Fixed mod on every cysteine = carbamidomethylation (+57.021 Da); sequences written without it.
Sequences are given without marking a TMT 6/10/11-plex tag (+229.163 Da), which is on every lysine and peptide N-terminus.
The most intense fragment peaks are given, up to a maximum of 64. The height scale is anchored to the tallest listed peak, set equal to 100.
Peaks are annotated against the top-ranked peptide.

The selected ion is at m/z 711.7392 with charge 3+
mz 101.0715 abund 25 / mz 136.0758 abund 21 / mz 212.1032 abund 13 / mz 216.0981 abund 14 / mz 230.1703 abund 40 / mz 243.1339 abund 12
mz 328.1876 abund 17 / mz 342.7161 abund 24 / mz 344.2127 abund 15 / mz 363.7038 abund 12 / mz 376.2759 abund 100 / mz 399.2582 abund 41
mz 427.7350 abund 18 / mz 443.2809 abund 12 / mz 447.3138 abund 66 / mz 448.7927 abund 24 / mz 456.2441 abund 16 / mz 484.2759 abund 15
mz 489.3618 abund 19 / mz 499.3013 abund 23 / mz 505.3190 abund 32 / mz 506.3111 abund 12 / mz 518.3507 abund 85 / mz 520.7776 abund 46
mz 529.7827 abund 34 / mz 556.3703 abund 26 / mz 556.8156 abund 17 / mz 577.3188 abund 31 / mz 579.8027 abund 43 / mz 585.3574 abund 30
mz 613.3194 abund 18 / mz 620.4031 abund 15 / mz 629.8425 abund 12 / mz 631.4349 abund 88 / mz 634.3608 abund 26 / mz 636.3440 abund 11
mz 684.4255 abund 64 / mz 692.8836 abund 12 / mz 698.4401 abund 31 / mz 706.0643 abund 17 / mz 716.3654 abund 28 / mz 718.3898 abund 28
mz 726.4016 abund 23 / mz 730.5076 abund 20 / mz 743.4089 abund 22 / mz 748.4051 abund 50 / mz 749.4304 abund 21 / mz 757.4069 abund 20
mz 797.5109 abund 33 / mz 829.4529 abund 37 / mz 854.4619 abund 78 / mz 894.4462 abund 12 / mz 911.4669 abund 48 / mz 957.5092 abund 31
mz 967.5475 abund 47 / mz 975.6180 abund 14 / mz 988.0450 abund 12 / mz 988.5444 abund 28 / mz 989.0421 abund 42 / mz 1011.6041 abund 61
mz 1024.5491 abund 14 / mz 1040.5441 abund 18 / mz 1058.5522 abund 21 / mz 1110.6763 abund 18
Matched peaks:
376.2759  y1
489.3618  y2
620.4031  y3
975.6180  y6
556.8156  y7++
718.3898  y10++
344.2127  b1
585.3574  b3
698.4401  b4
706.0643  p-NH3+++
101.0715  Q immonium
230.1703  cleaved tag
Proposed peptide: NLQIPPEDLIEMLK with a sodium ion in place of a proton (+21.982 Da); the site is not settled (confidence 90%)
Protein match: Secretogranin-2 (Scg2, P10362) | Position in protein: 359-372 | Observed mass: 2132.196 Da

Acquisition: This one is from Rattus norvegicus. enzyme=trypsin. The spectra come from Q Exactive HF, and fragmentation was by HCD.